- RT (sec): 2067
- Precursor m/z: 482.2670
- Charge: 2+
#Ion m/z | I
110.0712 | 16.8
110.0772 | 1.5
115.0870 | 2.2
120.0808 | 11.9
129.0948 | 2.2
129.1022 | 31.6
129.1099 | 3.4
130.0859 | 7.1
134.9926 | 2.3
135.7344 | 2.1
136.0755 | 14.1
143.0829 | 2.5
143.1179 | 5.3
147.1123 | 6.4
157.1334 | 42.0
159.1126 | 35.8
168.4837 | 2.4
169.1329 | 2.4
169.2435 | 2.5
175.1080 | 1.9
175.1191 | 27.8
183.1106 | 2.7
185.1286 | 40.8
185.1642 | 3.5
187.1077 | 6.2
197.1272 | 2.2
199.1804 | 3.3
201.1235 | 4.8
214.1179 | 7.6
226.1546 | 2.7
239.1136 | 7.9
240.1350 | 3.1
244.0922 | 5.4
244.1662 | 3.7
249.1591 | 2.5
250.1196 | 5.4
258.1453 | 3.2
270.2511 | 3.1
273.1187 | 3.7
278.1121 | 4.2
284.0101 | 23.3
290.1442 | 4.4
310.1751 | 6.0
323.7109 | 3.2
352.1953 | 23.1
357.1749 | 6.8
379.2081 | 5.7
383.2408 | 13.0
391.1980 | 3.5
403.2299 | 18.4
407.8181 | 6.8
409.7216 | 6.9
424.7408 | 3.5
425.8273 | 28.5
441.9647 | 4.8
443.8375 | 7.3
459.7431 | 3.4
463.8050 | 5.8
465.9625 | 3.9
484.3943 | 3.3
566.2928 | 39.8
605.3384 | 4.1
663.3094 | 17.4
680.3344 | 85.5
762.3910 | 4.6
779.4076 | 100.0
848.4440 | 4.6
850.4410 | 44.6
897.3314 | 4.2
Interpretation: LAVNYIDR [almost certain]
Elemental formula: C43H70N12O13
Monoisotopic mass: 962.5185 Da
Share of listed intensity explained: 56%
Protein: Cyclin-A2 (CCNA2, P20248)
Organism: Homo sapiens
Stretches of unproven order: none
Fragment ions:
- Y immonium, 136.0755
- a2, 157.1334
- y1, 175.1191
- b2, 185.1286
- int VN, 214.1179
- int NY-CO, 250.1196
- y2-NH3, 273.1187
- int NY, 278.1121
- y2, 290.1442
- int NYI, 391.1980
- y3, 403.2299
- y4, 566.2928
- y5-NH3, 663.3094
- y5, 680.3344
- y6, 779.4076
- y7, 850.4410

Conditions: Taxon: Homo sapiens. For these spectra the fragmentation method was HCD.